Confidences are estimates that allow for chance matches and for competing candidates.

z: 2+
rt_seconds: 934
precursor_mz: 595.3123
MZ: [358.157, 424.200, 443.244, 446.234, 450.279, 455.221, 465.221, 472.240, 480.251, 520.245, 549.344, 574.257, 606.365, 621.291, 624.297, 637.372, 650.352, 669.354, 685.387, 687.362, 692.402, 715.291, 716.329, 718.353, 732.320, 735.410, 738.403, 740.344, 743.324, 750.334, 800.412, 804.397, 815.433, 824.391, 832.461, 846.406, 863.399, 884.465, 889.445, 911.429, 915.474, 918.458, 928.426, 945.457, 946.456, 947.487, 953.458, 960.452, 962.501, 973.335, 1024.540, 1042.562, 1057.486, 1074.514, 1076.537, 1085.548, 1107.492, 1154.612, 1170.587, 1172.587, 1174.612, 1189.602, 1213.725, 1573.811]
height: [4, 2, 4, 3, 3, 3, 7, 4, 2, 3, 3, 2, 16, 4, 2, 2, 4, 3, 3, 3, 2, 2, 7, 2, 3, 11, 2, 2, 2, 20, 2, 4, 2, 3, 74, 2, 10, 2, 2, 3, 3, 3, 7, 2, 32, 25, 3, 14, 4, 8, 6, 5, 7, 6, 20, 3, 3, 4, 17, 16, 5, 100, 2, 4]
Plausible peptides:
- LEDPEGVKRF (firm, 99%)
Mods: none
Monoisotopic mass: 1188.6139 Da
Bond coverage: 8 of 9
Protein: Regulator of G-protein signaling 10 (RGS10, O43665)
Neutral mass: 1188.610 Da
Residues whose order the peaks leave open: K8-R9
Peak assignments:
  450.279 y3
  549.344 y4
  606.365 y5
  735.410 y6
  832.461 y7
  947.487 y8
  1076.537 y9
  358.157 b3
  455.221 b4
  740.344 b7
  1024.540 b9
  815.433 y7-17
  1189.602 parent

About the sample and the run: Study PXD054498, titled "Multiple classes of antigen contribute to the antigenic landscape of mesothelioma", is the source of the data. The sample material stems from Homo sapiens. Sample details: material: pleural effusion cells; clinical group: epithelioid malignant pleural mesothelioma; extract: HLA class I peptides (W6/32 immunoprecipitation). The samples were not digested with a protease. Tandem mass spectra were obtained on Bruker Daltonics timsTOF series.